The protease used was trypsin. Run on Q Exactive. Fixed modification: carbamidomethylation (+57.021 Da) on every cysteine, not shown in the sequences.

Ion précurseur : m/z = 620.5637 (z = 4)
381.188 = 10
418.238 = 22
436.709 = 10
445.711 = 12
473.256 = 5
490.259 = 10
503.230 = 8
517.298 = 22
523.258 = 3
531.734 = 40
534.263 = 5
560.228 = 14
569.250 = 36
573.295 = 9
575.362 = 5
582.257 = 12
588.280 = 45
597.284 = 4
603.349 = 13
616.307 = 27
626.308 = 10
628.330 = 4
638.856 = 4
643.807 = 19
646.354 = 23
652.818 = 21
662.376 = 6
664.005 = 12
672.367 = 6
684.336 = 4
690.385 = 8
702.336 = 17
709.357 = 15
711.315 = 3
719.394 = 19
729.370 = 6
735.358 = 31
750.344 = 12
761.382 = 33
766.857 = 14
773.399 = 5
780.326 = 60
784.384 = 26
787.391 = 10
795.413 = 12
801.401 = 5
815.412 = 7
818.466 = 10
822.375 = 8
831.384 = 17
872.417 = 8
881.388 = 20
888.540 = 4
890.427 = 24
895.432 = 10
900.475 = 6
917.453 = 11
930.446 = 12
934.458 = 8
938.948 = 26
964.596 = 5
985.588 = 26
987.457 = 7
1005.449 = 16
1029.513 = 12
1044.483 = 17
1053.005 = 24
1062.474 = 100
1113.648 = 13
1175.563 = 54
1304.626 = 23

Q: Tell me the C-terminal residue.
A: Arginine, i.e. R.

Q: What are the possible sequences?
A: KFVDISKEDLELGDEDEVKDR
Assignment confidence: almost certain, 99%

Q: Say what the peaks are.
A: 418.238 -> y3, 646.354 -> y5, 761.382 -> y6, 381.188 -> y6++, 890.427 -> y7, 445.711 -> y7++, 1005.449 -> y8, 503.230 -> y8++, 1062.474 -> y9, 531.734 -> y9++, 1175.563 -> y10, 588.280 -> y10++, 709.357 -> y12++, 766.857 -> y13++, 831.384 -> y14++, 895.432 -> y15++, 597.284 -> y15+++, 938.948 -> y16++, 626.308 -> y16+++, 664.005 -> y17+++, 1053.005 -> y18++, 702.336 -> y18+++, 735.358 -> y19+++, 784.384 -> y20+++, 490.259 -> b4, 603.349 -> b5, 690.385 -> b6, 818.466 -> b7, 473.256 -> b12+++, 795.413 -> b14++, 917.453 -> b16++, 628.330 -> y5-H2O, 872.417 -> y7-H2O, 436.709 -> y7-H2O++, 987.457 -> y8-H2O, 643.807 -> y11-H2O++, 822.375 -> y14-H2O++, 930.446 -> y16-NH3++, 1044.483 -> y18-NH3++, 672.367 -> b6-H2O, 523.258 -> b9-NH3++, 729.370 -> b13-NH3++, 616.307 -> prec-NH3++++

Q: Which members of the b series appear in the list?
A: b4, b5, b6, b7, b12, b14 and b16.

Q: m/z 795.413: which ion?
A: The ion b14++ accounts for m/z 795.413: the first 14 residues (KFVDISKEDLELGD), charge 2+.

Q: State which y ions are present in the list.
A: y3, y5, y6, y7, y8, y9, y10, y12, y13, y14, y15, y16, y17, y18, y19 and y20.